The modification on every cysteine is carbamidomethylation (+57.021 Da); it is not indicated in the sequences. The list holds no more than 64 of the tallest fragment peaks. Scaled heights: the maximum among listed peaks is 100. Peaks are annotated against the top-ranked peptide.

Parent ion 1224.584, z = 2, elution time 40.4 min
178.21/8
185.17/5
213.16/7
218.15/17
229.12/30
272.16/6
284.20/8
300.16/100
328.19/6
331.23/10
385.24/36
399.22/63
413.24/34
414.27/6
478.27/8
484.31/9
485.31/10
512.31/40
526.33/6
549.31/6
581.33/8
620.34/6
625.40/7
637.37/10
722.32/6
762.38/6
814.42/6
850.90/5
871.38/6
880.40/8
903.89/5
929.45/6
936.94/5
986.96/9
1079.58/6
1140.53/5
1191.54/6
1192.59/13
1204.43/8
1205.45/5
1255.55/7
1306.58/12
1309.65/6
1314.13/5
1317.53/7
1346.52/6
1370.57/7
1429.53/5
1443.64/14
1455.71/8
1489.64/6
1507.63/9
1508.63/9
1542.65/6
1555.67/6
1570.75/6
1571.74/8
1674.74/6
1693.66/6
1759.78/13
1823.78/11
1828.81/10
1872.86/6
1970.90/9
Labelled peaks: int(IV-CO) (185.17), int(IV) (213.16), y2 (218.15), b2 (229.12), a3 (272.16), int(AIV) (284.20), b3 (300.16), y3 (331.23), a4 (385.24), int(DAIV) (399.22), b4 (413.24), y4-CH4SO (414.27), y4 (478.27), a5 (484.31), b5 (512.31), y5 (549.31), y6 (620.34), b6 (625.40), y16-NH3^2+ (903.89), y9-CH4SO (929.45), y10 (1140.53), prec-CH4SO^2+ (1192.59), y11 (1255.55), y12-CH4SO (1306.58), y12 (1370.57), y13-CH4SO (1443.64), b13 (1455.71), y13-H2O (1489.64), y13 (1507.63), y13 M+1 (1508.63), b14 (1570.75), b14 M+1 (1571.74), y16-CH4SO (1759.78), y16 (1823.78), b16 (1828.81), y17-CH4SO (1872.86), b18 (1970.90)
Suggested sequence: IDAIVISTQHDDFDEEAAM(+15.99)LAK
Reliability: very strong
Mods: oxidation on M19
Molecular formula: C105H166N26O39S
Theoretical neutral mass: 2447.1526 Da
Intensity explained: 76%
Bond coverage: 16 of 21
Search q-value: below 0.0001
Protein: S-adenosylmethionine synthase (metK, A5FJU1)
Protein positions: 182-203

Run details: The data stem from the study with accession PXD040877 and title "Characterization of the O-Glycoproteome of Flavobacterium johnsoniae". The material is from Flavobacterium johnsoniae UW101. Sample details: strain: UW101; extract: SDS-PAGE gel bands, trypsin digest. Proteins were proteolysed with trypsin. For these measurements the instrument was Orbitrap Fusion Lumos.